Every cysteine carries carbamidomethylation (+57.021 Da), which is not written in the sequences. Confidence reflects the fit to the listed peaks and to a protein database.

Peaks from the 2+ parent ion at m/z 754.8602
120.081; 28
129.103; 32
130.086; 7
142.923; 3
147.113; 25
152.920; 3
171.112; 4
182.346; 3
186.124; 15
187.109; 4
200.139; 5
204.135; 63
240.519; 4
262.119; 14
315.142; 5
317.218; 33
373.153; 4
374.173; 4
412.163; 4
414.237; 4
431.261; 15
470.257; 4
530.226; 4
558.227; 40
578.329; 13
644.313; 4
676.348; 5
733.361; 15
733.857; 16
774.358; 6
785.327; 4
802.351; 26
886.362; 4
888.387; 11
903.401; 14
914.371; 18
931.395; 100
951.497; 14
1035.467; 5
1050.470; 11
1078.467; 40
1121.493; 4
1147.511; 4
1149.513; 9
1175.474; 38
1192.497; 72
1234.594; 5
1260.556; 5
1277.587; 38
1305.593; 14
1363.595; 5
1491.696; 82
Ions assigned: 147.11 -> y1, 204.14 -> y2, 317.22 -> y3, 431.26 -> y4, 578.33 -> y5, 951.50 -> y8, 315.14 -> b2, 558.23 -> b4, 802.35 -> b6, 931.40 -> b7, 1078.47 -> b8, 1192.50 -> b9, 1305.59 -> b10, 129.10 -> y1-18, 130.09 -> y1-17, 186.12 -> y2-18, 187.11 -> y2-17, 414.24 -> y4-17, 412.16 -> b3-17, 785.33 -> b6-17, 914.37 -> b7-17, 1175.47 -> b9-17, 774.36 -> a6, 903.40 -> a7, 1050.47 -> a8, 1277.59 -> a10, 171.11 -> int. LG, 262.12 -> int. FN, 374.17 -> int. EPF, 120.08 -> immonium F
Suggested sequence: [Carbamyl]-DRNEPFEFNLGK (prob. 85%)
Modified residues: carbamylation on the N-terminus
Molecular formula: C66H97N19O22
Mass error: +0.2 ppm
Backbone bonds with an ion: 8 of 11
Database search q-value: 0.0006
Precursor neutral mass: 1507.706 Da
Residues the ladder does not order: D1-R2, N3-E4, P5-F6

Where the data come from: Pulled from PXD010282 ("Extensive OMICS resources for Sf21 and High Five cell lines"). The study's record names Spodoptera frugiperda and Trichoplusia ni. The sample: strain: High Five; material: cells; extract: tryptic peptides, high pH reversed-phase prefractionated; method: MaxQuant Andromeda peak list, HCD FTMS. The peptides come from proteins digested with trypsin. Note that fragments of known charge are reported as if singly charged.